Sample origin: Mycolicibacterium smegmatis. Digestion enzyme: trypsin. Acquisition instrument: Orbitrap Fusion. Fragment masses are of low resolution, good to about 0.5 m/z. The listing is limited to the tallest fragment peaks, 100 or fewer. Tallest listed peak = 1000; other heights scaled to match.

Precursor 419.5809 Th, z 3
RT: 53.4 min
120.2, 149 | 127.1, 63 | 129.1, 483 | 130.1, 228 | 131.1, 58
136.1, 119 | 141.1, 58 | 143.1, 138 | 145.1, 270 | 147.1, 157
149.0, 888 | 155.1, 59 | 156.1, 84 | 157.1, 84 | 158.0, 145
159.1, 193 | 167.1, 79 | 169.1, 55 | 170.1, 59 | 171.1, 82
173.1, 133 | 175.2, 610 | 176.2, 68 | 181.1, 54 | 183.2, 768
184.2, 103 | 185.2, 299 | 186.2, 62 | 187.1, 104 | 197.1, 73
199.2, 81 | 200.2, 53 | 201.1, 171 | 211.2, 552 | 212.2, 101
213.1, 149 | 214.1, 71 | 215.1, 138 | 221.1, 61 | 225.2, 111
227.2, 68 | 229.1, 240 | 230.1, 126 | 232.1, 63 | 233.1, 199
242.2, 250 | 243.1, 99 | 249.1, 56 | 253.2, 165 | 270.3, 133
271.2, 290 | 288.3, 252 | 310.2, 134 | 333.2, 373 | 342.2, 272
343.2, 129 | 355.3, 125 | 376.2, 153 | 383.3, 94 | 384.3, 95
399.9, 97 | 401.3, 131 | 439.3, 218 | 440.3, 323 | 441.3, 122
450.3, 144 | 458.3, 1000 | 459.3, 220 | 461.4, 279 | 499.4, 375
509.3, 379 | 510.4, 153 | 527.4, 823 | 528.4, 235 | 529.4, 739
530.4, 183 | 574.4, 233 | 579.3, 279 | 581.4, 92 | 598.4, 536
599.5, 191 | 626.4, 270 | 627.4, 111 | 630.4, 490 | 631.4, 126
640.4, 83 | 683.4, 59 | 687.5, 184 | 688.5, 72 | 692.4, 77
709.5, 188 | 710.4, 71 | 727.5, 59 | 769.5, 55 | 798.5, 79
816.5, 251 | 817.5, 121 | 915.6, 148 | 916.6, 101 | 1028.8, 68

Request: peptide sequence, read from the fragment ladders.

Neutral precursor mass: 1255.721 Da, from m/z 419.5809 at charge 3+.

y fragments, read from the C-terminus, starting with one water and one proton (19.018):
y1 147.1: +128.1 = K/Q
y ion 333.2: +186.1 = possibly W, or A + D, or E + G, or S + V (order not shown)
y ion 461.4: +128.2 = K/Q
y ion 574.4: +113.0 = L/I
y ion 687.5: +113.1 = L/I
y ion 816.5: +129.0 = E
y ion 915.6: +99.1 = V
y ion 1028.8: +113.2 = L/I
Going from the last y ion to the whole peptide (MH+): 227.9 = possibly D + L/I, or E + V, or M + P, or N + N (order not shown)

b-ion series, N-terminus onward, starting at 1.007 (a proton):
b2 229.1: +228.1 = possibly D + L/I, or E + V, or M + P, or N + N (order not shown)
b ion 683.4: +454.3 = unidentified residues

Together the steps give {228.1}LVELL(K/Q){186.1}(K/Q), with each open stretch written as its mass. Each L may be isoleucine.

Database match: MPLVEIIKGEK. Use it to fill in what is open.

MP weighs 228.093, for the gap of 228.1.
GE weighs 186.064, for the gap of 186.1.
Total: 1255.721 Da calculated, 1255.721 Da from the precursor.

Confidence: confident
Fragment assignments:
147.1 y_1+
333.2 y_3+
167.1 y_3++
461.4 y_4+
574.4 y_5+
687.5 y_6+
816.5 y_7+
915.6 y_8+
458.3 y_8++
1028.8 y_9+
229.1 b_2+
683.4 b_6+
129.1 y_1-H2O+
798.5 y_7-H2O+
211.2 b_2-H2O+
201.1 a_2+
342.2 b_3+ or b_6++
688.5 y_6+ M+1
817.5 y_7+ M+1
916.6 y_8+ M+1